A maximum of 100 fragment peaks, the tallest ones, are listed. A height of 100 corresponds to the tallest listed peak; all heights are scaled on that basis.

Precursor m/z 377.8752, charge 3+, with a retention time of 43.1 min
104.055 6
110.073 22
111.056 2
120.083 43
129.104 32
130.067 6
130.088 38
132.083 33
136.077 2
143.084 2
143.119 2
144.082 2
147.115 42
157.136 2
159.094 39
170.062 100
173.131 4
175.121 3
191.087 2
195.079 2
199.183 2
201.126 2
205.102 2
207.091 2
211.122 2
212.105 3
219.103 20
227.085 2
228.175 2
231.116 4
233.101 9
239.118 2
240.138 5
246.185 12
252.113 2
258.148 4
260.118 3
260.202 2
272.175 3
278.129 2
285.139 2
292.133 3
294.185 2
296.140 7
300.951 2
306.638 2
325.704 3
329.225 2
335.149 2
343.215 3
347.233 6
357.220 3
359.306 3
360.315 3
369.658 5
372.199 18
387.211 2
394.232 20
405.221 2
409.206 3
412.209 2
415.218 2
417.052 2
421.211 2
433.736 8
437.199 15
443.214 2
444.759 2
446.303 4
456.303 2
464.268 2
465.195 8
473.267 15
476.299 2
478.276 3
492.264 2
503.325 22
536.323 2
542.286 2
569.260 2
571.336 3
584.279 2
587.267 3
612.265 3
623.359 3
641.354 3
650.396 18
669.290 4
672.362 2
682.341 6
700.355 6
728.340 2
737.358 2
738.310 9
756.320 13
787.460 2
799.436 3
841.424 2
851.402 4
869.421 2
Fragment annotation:
- y1, 147.115
- y2, 246.185
- y4, 446.303
- y5, 503.325
- y6, 650.396
- y6++, 325.704
- y7, 787.460
- y7++, 394.232
- y8++, 444.759
- y9++, 473.267
- y1-H2O, 129.104
- y1-NH3, 130.088
- y2-H2O, 228.175
- y9-H2O++, 464.268
- precursor-NH3+++, 372.199
- internal GSL-H2O, 240.138
- internal GSL, 258.148
- internal GTH-H2O, 278.129
- internal FGS, 292.133
- internal GTH, 296.140
- internal GSLV, 357.220
- internal FGSL, 405.221
- imm. H, 110.073
- imm. F, 120.083
- imm. W, 159.094
Match: WGTHFGSLVK
Estimated probability: 99%
Modified residues: none; Calculated mass: 1130.5873 Da; Explained intensity: 48%; Measured neutral mass: 1130.604 Da; Residues whose order the peaks leave open: S7-L8

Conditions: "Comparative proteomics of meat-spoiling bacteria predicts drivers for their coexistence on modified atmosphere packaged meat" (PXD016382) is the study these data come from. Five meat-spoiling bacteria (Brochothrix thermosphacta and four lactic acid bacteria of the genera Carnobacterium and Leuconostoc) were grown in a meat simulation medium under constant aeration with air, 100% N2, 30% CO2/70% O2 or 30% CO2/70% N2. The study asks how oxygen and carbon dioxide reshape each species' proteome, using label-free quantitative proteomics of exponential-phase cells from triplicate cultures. Sample conditions: material: bacterial cells; medium: meat simulation medium; time: exponential growth phase. Enzyme used for proteolysis: trypsin. Acquisition: HCD on Q Exactive HF-X.